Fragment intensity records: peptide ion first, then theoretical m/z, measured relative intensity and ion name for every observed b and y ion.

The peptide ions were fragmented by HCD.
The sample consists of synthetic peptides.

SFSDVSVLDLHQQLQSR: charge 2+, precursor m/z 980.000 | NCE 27
175.119 / 9 y1
235.108 / 19 b2
262.151 / 17 y2
322.140 / 7 b3
390.210 / 22 y3
437.167 / 39 b4
503.294 / 19 y4
505.281 / 2 y8^2+
536.235 / 19 b5
562.794 / 5 y9^2+
619.336 / 12 y10^2+
623.267 / 17 b6
631.352 / 30 y5
668.870 / 14 y11^2+
712.386 / 41 y12^2+
722.336 / 9 b7
759.411 / 57 y6
761.920 / 43 y13^2+
819.434 / 16 y14^2+
835.420 / 7 b8
862.950 / 50 y15^2+
896.470 / 76 y7
936.484 / 7 y16^2+
950.447 / 11 b9
1009.554 / 69 y8
1063.531 / 5 b10
1124.581 / 86 y9
1200.589 / 18 b11
1237.665 / 100 y10
1328.648 / 13 b12
1336.733 / 34 y11
1423.765 / 77 y12
1456.707 / 12 b13
1522.834 / 8 y13
1569.791 / 8 b14
1637.861 / 2 y14
1697.849 / 7 b15
1724.893 / 6 y15

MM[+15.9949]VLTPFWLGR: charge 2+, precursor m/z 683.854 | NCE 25
175.119 / 3 y1
232.140 / 9 y2
279.083 / 71 b2
345.224 / 8 y3
378.152 / 62 b3
491.236 / 16 b4
531.304 / 5 y4
592.283 / 19 b5
618.334 / 9 y10^2+
678.372 / 3 y5
775.425 / 100 y6
876.473 / 75 y7
989.557 / 67 y8
1022.484 / 2 b8
1088.625 / 80 y9
1135.568 / 2 b9
1235.661 / 3 y10

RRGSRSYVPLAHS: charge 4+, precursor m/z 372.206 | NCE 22
106.050 / 4 y1
234.137 / 1 b6^3+
243.109 / 6 y2
262.645 / 3 y5^2+
288.491 / 2 b7^3+
312.179 / 5 y6^2+
314.146 / 1 y3
321.514 / 6 b8^3+
350.702 / 15 b6^2+
353.865 / 17 b9^3+
391.560 / 28 b10^3+
415.239 / 100 b11^3+
427.230 / 1 y4
460.925 / 2 b12^3+
481.768 / 6 b8^2+
524.283 / 4 y5
530.294 / 1 b9^2+
586.836 / 17 b10^2+
622.355 / 5 b11^2+
623.351 / 1 y6

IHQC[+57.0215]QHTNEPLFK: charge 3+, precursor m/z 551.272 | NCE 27
147.113 / 48 y1
251.150 / 100 b2
294.181 / 36 y2
402.682 / 30 b6^2+
574.749 / 40 b9^2+
623.275 / 37 b10^2+
679.817 / 34 b11^2+
701.333 / 97 y11^2+
769.862 / 37 y12^2+
848.451 / 32 y7

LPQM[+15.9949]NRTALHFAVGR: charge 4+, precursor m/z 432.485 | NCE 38
175.119 / 39 y1
211.144 / 3 b2
232.140 / 13 y2
331.209 / 34 y3
343.690 / 25 y6^2+
400.232 / 2 y7^2+
402.246 / 90 y4
414.567 / 2 y11^3+
435.751 / 2 y8^2+
464.737 / 10 b8^2+
486.275 / 3 y9^2+
506.265 / 5 y13^3+
518.273 / 3 b14^3+
549.314 / 100 y5
564.325 / 2 y10^2+
621.347 / 12 y11^2+
686.373 / 23 y6
694.864 / 2 y12^2+
758.894 / 2 y13^2+
799.457 / 4 y7
870.494 / 4 y8
928.467 / 18 b8
971.542 / 3 y9

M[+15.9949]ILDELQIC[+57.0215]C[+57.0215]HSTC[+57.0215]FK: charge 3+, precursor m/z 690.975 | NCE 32
147.113 / 56 y1
261.127 / 62 b2
294.181 / 16 y2
454.212 / 15 y3
550.210 / 13 y8^2+
555.260 / 16 y4
606.752 / 27 y9^2+
642.292 / 36 y5
670.781 / 23 y10^2+
727.323 / 34 y11^2+
779.350 / 23 y6
791.844 / 28 y12^2+
849.358 / 49 y13^2+
859.423 / 27 b7
905.900 / 58 y14^2+
939.381 / 40 y7
972.507 / 14 b8
1099.412 / 100 y8
1212.496 / 68 y9
1340.554 / 28 y10

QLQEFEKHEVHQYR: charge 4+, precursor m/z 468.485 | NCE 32
175.119 / 14 y1
233.624 / 2 y3^2+
242.150 / 12 b2
302.154 / 58 y4^2+
323.495 / 13 y7^3+
338.182 / 24 y2
351.688 / 33 y5^2+
366.193 / 11 y8^3+
370.208 / 1 b3
409.207 / 6 y9^3+
416.209 / 11 y6^2+
452.232 / 1 b7^2+
458.230 / 46 y10^3+
466.241 / 76 y3
469.233 / 3 b11^3+
484.738 / 100 y7^2+
499.251 / 1 b4
501.244 / 14 y11^3+
543.930 / 5 y12^3+
548.786 / 38 y8^2+
566.274 / 1 b13^3+
581.625 / 2 y13^3+
585.283 / 1 b9^2+
603.300 / 50 y4
613.307 / 21 y9^2+
646.320 / 1 b5
686.841 / 21 y10^2+
702.368 / 24 y5
751.363 / 10 y11^2+
815.392 / 2 y12^2+
831.411 / 20 y6
968.470 / 10 y7
1096.565 / 1 y8

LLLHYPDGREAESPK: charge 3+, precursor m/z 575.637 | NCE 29
147.113 / 5 y1
227.175 / 30 b2
244.166 / 13 y2
331.198 / 7 y3
340.259 / 1 b3
437.225 / 100 y8^2+
477.318 / 10 b4
494.738 / 1 y9^2+
531.277 / 1 y5
543.265 / 31 y10^2+
624.796 / 57 y11^2+
633.336 / 2 b11^2+
640.382 / 15 b5
660.320 / 1 y6
693.326 / 50 y12^2+
697.857 / 9 b12^2+
741.373 / 16 b13^2+
749.868 / 43 y13^2+
806.410 / 4 y14^2+
852.461 / 15 b7
873.442 / 4 y8
1085.522 / 17 y10
1248.585 / 4 y11

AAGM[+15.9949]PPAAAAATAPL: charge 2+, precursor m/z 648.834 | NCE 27
132.102 / 1 y1
143.081 / 1 b2
200.103 / 2 b3
229.155 / 100 y2
300.192 / 5 y3
347.138 / 8 b4
401.239 / 1 y4
444.191 / 1 b5
472.277 / 1 y5
541.244 / 1 b6
543.314 / 1 y6
612.281 / 2 b7
683.318 / 4 b8
754.355 / 6 b9
825.392 / 4 b10
896.429 / 2 b11
950.531 / 3 y11
997.477 / 3 b12
1068.514 / 10 b13

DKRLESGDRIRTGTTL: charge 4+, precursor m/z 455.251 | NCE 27
132.102 / 20 y1
200.619 / 1 b3^2+
233.150 / 3 y2
321.682 / 3 b5^2+
353.184 / 2 b9^3+
365.198 / 2 b6^2+
459.280 / 12 y8^2+
525.625 / 27 y14^3+
529.285 / 16 b14^3+
545.304 / 5 y10^2+
562.968 / 100 b15^3+
568.323 / 12 y15^3+
588.820 / 26 y11^2+
653.341 / 7 y12^2+
709.884 / 3 y13^2+

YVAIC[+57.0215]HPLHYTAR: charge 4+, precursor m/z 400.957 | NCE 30
175.119 / 12 y1
246.156 / 3 y2
255.637 / 1 y4^2+
263.139 / 8 b2
324.167 / 23 y5^2+
332.179 / 2 y8^3+
334.176 / 1 b3
347.204 / 18 y3
380.709 / 4 y6^2+
385.522 / 12 y9^3+
423.217 / 9 y10^3+
429.235 / 29 y7^2+
446.896 / 8 y11^3+
497.764 / 21 y8^2+
510.267 / 36 y4
577.780 / 52 y9^2+
634.322 / 14 y10^2+
647.326 / 23 y5
669.840 / 21 y11^2+
760.410 / 10 y6
857.463 / 100 y7
994.522 / 5 y8

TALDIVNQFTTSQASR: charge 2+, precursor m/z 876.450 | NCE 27
173.092 / 30 b2
175.119 / 18 y1
262.151 / 22 y2
286.176 / 12 b3
333.188 / 15 y3
401.203 / 88 b4
461.247 / 14 y4
514.287 / 54 b5
548.279 / 27 y5
613.356 / 25 b6
649.326 / 27 y6
727.398 / 17 b7
750.374 / 77 y7
855.457 / 11 b8
897.442 / 66 y8
1025.501 / 43 y9
1139.544 / 100 y10
1238.612 / 74 y11
1351.696 / 18 y12
1466.723 / 19 y13

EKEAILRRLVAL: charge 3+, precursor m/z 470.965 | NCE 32
132.102 / 5 y1
203.139 / 4 y2
258.145 / 1 b2
364.250 / 1 y6^2+
387.187 / 1 b3
420.793 / 4 y7^2+
477.335 / 7 y8^2+
512.853 / 33 y9^2+
571.393 / 1 y5
577.374 / 100 y10^2+
604.877 / 1 b10^2+
640.396 / 2 b11^2+
641.422 / 11 y11^2+

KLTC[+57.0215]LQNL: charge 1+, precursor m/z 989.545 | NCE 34
132.102 / 8 y1
242.186 / 34 b2
343.234 / 28 b3
374.203 / 30 y3
487.287 / 8 y4
616.349 / 100 b5
647.318 / 7 y5
744.407 / 91 b6
748.366 / 10 y6
858.450 / 47 b7